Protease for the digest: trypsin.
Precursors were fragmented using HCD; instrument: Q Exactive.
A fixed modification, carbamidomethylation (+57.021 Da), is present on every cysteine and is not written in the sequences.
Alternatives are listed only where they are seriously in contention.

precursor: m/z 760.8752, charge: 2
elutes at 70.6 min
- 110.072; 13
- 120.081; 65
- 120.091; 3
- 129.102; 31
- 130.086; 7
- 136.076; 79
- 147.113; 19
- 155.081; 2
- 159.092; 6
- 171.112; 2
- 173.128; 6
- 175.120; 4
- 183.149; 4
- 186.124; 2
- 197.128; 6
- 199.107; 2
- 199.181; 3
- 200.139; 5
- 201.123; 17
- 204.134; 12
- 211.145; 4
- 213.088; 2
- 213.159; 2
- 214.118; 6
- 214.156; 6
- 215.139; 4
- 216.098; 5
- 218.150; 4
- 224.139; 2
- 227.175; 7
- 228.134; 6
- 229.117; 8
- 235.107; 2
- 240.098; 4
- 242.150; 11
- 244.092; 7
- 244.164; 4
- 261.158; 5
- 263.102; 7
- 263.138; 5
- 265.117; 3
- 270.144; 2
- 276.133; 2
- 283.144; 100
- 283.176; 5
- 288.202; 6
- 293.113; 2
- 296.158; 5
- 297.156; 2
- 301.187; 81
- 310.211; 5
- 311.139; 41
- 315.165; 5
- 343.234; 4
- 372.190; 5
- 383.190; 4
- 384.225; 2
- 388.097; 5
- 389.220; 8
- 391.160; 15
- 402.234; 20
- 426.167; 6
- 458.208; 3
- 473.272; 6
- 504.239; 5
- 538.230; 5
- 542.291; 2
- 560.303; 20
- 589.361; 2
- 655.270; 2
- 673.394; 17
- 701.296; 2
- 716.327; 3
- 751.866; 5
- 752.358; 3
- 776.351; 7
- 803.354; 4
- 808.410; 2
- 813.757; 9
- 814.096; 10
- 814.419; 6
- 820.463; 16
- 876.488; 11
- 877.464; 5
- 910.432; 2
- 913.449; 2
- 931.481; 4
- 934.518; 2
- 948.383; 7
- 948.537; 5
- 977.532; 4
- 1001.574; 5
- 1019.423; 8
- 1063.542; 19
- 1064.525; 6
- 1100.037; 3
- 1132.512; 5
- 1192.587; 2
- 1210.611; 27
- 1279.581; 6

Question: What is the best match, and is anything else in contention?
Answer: FYFDQFLSATPGK, probability 0.99

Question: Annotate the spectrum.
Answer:
ion	m/z
immonium F	120.081
y1-H2O	129.102
y1-NH3	130.086
immonium Y	136.076
y1	147.113
PG internal	155.081
TP-CO internal	171.112
LS-CO internal	173.128
y2-H2O	186.124
TP internal	199.107
LS internal	201.123
y2	204.134
DQ-CO internal	216.098
FD-CO internal	235.107
DQ internal	244.092
FL internal	261.158
FD internal	263.102
ATP internal	270.144
QF internal	276.133
a2	283.144
y3-H2O	283.176
y3	301.187
b2	311.139
y4-H2O	384.225
QFL internal	389.220
FDQ internal	391.160
y4	402.234
YFD internal	426.167
b3	458.208
y5	473.272
FDQF internal	538.230
y6-H2O	542.291
y6	560.303
y7	673.394
b5	701.296
precursor-H2O++	751.866
precursor-NH3++	752.358
y8	820.463
y9-NH3	931.481
y10	1063.542
y11	1210.611

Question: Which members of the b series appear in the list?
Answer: b2, b3 and b5.